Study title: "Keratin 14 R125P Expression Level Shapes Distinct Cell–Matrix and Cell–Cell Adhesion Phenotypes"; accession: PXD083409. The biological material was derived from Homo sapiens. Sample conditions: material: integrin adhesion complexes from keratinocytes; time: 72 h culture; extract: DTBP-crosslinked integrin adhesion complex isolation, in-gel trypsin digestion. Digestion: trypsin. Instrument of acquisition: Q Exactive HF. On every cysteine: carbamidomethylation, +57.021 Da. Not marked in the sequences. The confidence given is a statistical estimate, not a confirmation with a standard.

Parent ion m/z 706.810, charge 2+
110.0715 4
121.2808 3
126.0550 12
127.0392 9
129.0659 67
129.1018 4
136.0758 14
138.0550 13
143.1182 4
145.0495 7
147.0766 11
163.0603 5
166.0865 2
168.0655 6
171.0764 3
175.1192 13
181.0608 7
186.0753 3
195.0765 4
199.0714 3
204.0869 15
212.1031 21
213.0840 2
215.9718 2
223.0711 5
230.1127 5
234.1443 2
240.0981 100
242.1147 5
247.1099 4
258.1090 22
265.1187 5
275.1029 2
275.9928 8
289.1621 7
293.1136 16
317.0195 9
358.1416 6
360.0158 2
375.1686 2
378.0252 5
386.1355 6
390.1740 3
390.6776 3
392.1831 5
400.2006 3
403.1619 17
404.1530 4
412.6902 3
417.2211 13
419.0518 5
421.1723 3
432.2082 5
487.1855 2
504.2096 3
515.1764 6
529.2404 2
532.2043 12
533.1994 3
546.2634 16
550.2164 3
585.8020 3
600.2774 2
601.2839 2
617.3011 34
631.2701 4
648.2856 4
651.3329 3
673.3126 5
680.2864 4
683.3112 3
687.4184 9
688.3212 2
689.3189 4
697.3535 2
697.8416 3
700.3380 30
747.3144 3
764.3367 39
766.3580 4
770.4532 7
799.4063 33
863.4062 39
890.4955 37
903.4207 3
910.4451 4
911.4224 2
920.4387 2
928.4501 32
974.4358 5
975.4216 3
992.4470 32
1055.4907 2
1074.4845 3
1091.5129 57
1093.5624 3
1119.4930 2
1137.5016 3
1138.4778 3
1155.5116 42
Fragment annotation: 175.1192 (y1 +R), 289.1621 (y2 +N), 417.2211 (y3 +Q), 546.2634 (y4 +E), 617.3011 (y5 +A), 764.3367 (y6 +M(+15.99)), 863.4062 (y7 +V), 432.2082 (y7++), 992.4470 (y8 +E), 1155.5116 (y9 +Y), 258.1090 (b2 +(+42.01)-SQ), 421.1723 (b3 +Y), 550.2164 (b4 +E), 529.2404 (y4-NH3), 600.2774 (y5-NH3), 700.3380 (y6-CH4SO), 747.3144 (y6-NH3), 799.4063 (y7-CH4SO), 928.4501 (y8-CH4SO), 974.4358 (y8-H2O), 975.4216 (y8-NH3), 1091.5129 (y9-CH4SO), 1137.5016 (y9-H2O), 1138.4778 (y9-NH3), 240.0981 (b2-H2O), 403.1619 (b3-H2O), 532.2043 (b4-H2O), 631.2701 (b5-H2O), 230.1127 (a2), 247.1099 (VM(+15.99) internal), 265.1187 (YE-CO internal), 275.1029 (YE-H2O internal), 293.1136 (YE internal), 392.1831 (YEV internal), 136.0758 (imm. Y)
Peptide call: (+42.01)-SQYEVM(+15.99)AEQNR
Chance of being right: 0.70
Observed mass: 1411.605 Da